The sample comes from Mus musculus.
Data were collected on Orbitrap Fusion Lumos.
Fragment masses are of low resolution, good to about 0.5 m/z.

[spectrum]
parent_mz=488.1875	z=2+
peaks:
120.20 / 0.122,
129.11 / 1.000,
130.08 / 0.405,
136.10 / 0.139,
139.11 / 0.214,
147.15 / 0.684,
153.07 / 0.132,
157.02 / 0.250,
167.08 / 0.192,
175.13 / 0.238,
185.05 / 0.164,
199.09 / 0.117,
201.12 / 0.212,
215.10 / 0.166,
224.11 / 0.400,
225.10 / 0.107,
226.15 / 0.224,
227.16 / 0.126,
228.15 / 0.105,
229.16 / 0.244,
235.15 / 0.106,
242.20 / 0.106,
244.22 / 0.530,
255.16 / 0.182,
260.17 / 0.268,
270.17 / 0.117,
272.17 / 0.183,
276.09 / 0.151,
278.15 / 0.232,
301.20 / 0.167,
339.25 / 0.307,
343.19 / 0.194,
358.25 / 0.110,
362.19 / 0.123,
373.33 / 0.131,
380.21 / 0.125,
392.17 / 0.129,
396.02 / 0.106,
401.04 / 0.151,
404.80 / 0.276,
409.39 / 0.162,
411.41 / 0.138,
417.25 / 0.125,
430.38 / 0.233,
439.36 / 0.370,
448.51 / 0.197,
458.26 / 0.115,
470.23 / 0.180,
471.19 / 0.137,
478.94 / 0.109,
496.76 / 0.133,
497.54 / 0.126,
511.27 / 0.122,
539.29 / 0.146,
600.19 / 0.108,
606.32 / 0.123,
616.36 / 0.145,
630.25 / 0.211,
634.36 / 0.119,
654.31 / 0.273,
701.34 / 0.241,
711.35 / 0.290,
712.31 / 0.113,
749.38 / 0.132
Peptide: S(ph)PGGSTMMK
Certainty: 0.95
PTMs: phosphorylation on S1 | Elemental formula: C35H63N10O16PS2 | Calculated monoisotopic mass: 974.3603 Da | Bond coverage: 5 of 8 | From protein: Paralemmin-1 (Palm, Q9Z0P4) | Residues the ladder does not order: S1-P2, G4-T6
Annotation:
  129.11 y1-H2O
  147.15 y1
  224.11 b3-H3PO4
  439.36 prec-H3PO4^2+
  711.35 y7
  654.31 y6
  260.17 y2-H2O
  278.15 y2
  167.08 b2-H3PO4
  409.39 y3
  712.31 y7 13C
  600.19 b7-H3PO4